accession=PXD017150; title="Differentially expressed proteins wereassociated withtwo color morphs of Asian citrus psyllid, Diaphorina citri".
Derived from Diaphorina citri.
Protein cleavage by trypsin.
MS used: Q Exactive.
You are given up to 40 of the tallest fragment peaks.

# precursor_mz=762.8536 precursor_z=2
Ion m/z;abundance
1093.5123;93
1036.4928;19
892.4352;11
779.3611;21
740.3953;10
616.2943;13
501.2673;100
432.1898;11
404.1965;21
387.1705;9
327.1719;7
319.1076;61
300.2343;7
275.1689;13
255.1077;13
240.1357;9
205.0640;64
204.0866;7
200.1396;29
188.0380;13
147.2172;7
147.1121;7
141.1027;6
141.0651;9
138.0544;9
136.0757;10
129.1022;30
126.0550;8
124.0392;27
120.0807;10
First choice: GM[Oxidation]NIGGSLYDPEGAK (0.99)
Elemental formula: C64H101N17O24S; Mass error: +0.0 ppm; Bonds covered: 10 of 14; Protein match: Phosphoglycerate kinase (LOC103510946, A0A1S3D5F9); Position in protein: 248-262; Organism: Diaphorina citri; Observed mass: 1523.693 Da; Order not fixed by the main ion series: G1-M2, G6-S7, P11-E12, G13-A14
Fragment assignments:
m/z 501.2673: y5
m/z 1093.5123: y11
m/z 205.0640: b2
m/z 319.1076: b3
m/z 129.1022: y1-H2O
m/z 200.1396: y2-H2O
m/z 779.3611: y7
m/z 404.1965: a4
m/z 1036.4928: y10
m/z 275.1689: y3
m/z 616.2943: y6
m/z 255.1077: b3-CH4SO
m/z 432.1898: b4
m/z 892.4352: y8
m/z 136.0757: immonium Y
m/z 141.0651: b2-CH4SO
m/z 147.1121: y1